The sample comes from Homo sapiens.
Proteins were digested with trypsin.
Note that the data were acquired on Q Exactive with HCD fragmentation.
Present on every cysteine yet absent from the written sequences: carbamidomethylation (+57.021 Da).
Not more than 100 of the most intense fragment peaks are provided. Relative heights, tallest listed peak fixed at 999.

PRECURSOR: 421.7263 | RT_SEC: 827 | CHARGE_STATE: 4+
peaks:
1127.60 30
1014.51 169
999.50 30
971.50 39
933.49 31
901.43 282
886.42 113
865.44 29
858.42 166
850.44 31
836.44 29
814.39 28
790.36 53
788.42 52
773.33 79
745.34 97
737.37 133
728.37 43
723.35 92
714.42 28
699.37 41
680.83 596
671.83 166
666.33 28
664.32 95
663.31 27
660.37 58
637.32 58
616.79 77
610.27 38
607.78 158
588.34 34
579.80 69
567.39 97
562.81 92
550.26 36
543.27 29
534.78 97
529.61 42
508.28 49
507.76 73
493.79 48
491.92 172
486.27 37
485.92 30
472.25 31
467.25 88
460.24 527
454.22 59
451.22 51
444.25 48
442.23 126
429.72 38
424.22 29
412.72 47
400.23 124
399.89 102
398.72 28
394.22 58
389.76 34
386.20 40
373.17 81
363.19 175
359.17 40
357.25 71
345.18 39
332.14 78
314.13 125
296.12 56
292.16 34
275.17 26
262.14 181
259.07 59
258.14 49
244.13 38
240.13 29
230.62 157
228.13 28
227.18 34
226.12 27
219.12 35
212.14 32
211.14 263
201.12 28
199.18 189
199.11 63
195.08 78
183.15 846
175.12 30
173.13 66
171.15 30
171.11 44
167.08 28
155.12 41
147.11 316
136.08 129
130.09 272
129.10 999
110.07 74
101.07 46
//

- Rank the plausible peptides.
  PIISDRHGGYKPTDK (0.99)

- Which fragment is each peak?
  H immonium 110.07 | y1-H2O 129.10 | y1-NH3 130.09 | Y immonium 136.08 | y1 147.11 | PT-CO internal 171.11 | IS-CO internal 173.13 | a2 183.15 | PT internal 199.11 | II-CO internal 199.18 | IS internal 201.12 | b2 211.14 | II internal 227.18 | y4++ 230.62 | y2-H2O 244.13 | y2 262.14 | YK internal 292.16 | PTD-H2O internal 296.12 | PTD internal 314.13 | y3-H2O 345.18 | SDR internal 359.17 | y3 363.19 | y8-H2O++ 424.22 | y4-H2O 442.23 | y12+++ 454.22 | y4 460.24 | b9++ 467.25 | ISDR internal 472.25 | y13+++ 491.92 | b5-H2O 508.28 | y14+++ 529.61 | y10++ 579.80 | y5 588.34 | y11++ 637.32 | y12-H2O++ 671.83 | y12++ 680.83 | y13-H2O++ 728.37 | y13++ 737.37 | y8 865.44 | b9 933.49

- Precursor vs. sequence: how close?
  The calculated m/z equals 421.7258; accordingly, the error equals +1.2 ppm.